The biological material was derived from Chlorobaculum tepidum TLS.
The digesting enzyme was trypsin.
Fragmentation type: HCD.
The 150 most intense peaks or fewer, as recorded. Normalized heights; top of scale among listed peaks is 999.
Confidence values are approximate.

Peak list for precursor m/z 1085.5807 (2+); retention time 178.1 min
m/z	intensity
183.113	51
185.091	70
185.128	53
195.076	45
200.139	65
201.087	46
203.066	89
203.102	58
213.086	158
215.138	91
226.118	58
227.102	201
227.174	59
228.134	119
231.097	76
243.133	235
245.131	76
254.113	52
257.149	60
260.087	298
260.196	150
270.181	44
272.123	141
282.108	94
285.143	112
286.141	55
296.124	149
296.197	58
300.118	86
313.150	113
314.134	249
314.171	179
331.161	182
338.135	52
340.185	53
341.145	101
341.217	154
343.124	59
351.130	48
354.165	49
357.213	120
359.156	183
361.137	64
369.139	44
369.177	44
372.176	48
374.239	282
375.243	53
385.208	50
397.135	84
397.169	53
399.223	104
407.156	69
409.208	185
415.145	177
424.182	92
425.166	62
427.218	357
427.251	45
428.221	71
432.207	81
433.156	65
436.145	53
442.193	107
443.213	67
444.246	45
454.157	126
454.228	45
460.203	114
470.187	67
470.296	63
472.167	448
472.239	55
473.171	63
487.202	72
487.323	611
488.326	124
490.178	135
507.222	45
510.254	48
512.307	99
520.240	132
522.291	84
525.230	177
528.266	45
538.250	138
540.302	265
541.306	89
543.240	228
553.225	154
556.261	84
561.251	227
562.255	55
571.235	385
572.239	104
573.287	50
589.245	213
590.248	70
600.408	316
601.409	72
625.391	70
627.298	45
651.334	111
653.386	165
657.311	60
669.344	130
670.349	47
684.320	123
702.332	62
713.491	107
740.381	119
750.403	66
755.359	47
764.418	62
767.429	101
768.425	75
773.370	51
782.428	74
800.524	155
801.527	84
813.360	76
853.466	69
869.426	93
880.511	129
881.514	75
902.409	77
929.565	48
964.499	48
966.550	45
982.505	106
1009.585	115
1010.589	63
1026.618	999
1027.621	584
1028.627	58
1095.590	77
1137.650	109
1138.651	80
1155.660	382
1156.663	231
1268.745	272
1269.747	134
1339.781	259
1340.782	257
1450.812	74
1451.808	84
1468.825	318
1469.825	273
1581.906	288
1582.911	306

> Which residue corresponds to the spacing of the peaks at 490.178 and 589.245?
A residue mass of 99.068, that of valine (V), matches the observed gap of 99.067.

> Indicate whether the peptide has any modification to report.
None to report.

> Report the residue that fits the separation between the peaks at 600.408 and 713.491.
The two peaks differ by 113.083; this matches leucine or isoleucine (L/I), residue mass 113.084.

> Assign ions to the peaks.
260.196 y2 +LK, 374.239 y3 +N, 487.323 y4 +L, 600.408 y5 +I, 713.491 y6 +L, 800.524 y7 +S, 929.565 y8 +E, 1026.618 y9 +P, 1155.660 y10 +E, 1268.745 y11 +L, 1339.781 y12 +A, 1468.825 y13 +E, 1581.906 y14 +I, 231.097 b2 +ET, 433.156 b4 +SD, 490.178 b5 +G, 589.245 b6 +V, 702.332 b7 +I, 902.409 b9 +EA, 357.213 y3-NH3, 470.296 y4-NH3, 1009.585 y9-NH3, 1137.650 y10-H2O, 1450.812 y13-H2O, 1451.808 y13-NH3, 213.086 b2-H2O, 300.118 b3-H2O, 415.145 b4-H2O, 472.167 b5-H2O, 571.235 b6-H2O, 684.320 b7-H2O, 813.360 b8-H2O, 203.102 a2, 561.251 a6, 185.128 internal AL, 200.139 internal LN-CO, 201.087 internal EA, 203.066 internal SD, 215.138 internal IE-CO, 227.102 internal EP, 227.174 internal LI, 228.134 internal LN, 243.133 internal IE, 260.087 internal SDG, 270.181 internal GVI, 272.123 internal DGV, 296.124 internal PES-H2O, 314.134 internal PES, 314.171 internal IEA, 340.185 internal LEP, 341.217 internal ILN, 359.156 internal SDGV, 361.137 internal TSDG, 385.208 internal DGVI, 399.223 internal GVIE, 427.218 internal PESL, 427.251 internal IEAL, 443.213 internal EALE, 540.302 internal PESLI, 653.386 internal PESLIL, 375.243 y3 13C, 428.221 internal PESL 13C, 473.171 b5-H2O 13C, 488.326 y4 13C, 541.306 internal PESLI 13C, 562.255 a6 13C, 572.239 b6-H2O 13C, 590.248 b6 13C, 601.409 y5 13C, 801.527 y7 13C, 1010.589 y9-NH3 13C, 1027.621 y9 13C, 1028.627 y9 13C2, 1138.651 y10-H2O 13C, 1156.663 y10 13C, 1269.747 y11 13C, 1340.782 y12 13C, 1469.825 y13 13C, 1582.911 y14 13C

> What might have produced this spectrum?
1. ETSDGVIEALEPESLILNLK (0.99)

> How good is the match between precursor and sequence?
theoretical_mz=1085.5781; error=+2.4 ppm.

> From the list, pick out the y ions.
y2, y3, y4, y5, y6, y7, y8, y9, y10, y11, y12, y13 and y14.